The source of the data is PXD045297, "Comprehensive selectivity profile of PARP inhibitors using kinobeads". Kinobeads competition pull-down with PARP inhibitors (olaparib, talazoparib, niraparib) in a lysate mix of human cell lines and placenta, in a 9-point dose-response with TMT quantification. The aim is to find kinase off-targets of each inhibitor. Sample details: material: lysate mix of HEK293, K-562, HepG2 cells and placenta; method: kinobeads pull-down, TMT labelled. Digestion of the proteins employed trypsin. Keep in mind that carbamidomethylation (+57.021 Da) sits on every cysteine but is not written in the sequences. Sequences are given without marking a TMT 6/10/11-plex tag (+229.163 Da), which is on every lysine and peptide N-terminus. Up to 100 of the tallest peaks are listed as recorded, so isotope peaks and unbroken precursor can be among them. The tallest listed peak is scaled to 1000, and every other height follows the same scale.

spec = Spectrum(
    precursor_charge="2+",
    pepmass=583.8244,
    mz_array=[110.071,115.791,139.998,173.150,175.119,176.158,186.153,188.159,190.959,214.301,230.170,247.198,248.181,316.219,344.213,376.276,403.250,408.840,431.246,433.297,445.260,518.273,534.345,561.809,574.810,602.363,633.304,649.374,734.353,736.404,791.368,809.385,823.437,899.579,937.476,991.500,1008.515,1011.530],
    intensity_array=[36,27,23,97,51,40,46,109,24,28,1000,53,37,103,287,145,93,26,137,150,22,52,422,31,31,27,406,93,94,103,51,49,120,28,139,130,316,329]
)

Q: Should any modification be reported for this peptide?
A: No reportable modification.

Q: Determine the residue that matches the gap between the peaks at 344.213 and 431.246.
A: gap=87.033; residue=serine (S); residue mass=87.032

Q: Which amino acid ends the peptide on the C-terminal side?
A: The residue is lysine (K).

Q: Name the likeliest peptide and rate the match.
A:
#1 NSSDTGK, near certain, 99%

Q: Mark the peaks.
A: 376.276 (y1), 433.297 (y2), 534.345 (y3), 649.374 (y4), 736.404 (y5), 823.437 (y6), 344.213 (b1), 431.246 (b2), 518.273 (b3), 633.304 (b4), 734.353 (b5), 791.368 (b6), 316.219 (a1), 403.250 (a2), 230.170 (cleaved tag)

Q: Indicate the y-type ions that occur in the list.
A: y1, y2, y3, y4, y5 and y6.